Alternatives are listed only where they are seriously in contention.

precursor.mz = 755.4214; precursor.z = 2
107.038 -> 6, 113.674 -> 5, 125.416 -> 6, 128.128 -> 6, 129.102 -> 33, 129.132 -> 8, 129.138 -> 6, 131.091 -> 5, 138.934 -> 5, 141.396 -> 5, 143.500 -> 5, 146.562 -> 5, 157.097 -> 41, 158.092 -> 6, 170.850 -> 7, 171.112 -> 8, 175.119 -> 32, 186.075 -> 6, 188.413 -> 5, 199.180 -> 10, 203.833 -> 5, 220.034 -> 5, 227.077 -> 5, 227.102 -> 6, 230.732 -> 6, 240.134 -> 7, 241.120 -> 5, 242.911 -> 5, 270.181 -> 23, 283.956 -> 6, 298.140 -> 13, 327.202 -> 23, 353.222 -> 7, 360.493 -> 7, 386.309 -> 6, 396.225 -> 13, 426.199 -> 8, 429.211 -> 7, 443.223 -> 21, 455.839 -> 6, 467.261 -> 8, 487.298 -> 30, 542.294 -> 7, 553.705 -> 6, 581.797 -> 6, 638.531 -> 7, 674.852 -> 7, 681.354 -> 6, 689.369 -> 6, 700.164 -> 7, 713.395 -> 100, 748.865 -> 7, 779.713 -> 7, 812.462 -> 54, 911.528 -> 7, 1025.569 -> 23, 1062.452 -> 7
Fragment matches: {"713.395": "y6", "812.462": "y7", "157.097": "b1", "129.102": "a1", "175.119": "y1", "487.298": "y4", "327.202": "b3", "1025.569": "y9", "270.181": "b2", "298.140": "internal PEA", "396.225": "b4-H2O", "171.112": "internal LG", "467.261": "b5-H2O", "911.528": "y8", "681.354": "b7-NH3", "227.102": "internal PE", "158.092": "y1-NH3"}
Shortlist: {"(+43.01)-LLGSANVVPEALQR": "99%"}
Molecular formula: C65H112N20O21
Share of listed intensity explained: 61%
Bond coverage: 9 of 13
Taxon: Homo sapiens
Precursor neutral mass: 1508.828 Da

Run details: Sample source (organism): Homo sapiens. Conditions of this sample: strain: U1810; material: lung cancer cell line cells; time: 32 h after transfection; method: TMT-10plex, HiRIEF, Q Exactive. The peptides come from proteins digested with trypsin. Ion dissociation was performed by HCD.